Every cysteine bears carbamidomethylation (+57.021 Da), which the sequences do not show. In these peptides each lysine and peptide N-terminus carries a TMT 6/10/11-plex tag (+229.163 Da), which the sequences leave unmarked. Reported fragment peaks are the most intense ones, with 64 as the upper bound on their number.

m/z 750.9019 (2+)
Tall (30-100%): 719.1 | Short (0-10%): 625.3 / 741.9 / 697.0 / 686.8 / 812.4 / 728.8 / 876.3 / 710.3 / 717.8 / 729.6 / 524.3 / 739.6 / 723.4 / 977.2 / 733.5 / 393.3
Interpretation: YMTPM(ox)QQK (0.90)
Calculated mass: 1499.7882 Da
Share of listed intensity explained: 9%
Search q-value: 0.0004
Measured neutral mass: 1499.789 Da
Fragment annotation: 393.3 -> b1 | 524.3 -> b2 | 625.3 -> b3 | 741.9 -> precursor-H2O(2+) | 876.3 -> y5

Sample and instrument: The sample was prepared from Homo sapiens. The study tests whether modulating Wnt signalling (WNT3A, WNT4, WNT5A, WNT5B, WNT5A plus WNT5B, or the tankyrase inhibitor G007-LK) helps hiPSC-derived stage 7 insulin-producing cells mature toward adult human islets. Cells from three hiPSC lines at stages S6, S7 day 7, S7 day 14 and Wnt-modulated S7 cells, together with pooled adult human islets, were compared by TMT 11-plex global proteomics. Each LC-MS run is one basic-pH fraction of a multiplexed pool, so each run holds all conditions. The sample: run type: fraction series; material: hiPSC-derived pancreatic endocrine cells and adult pancreatic islets (mixed in TMT pool); extract: basic pH reversed-phase peptide fraction. Protease used: trypsin. MS2 spectra: CID, acquired on Orbitrap Fusion. Fragment m/z values are accurate only to about 0.5.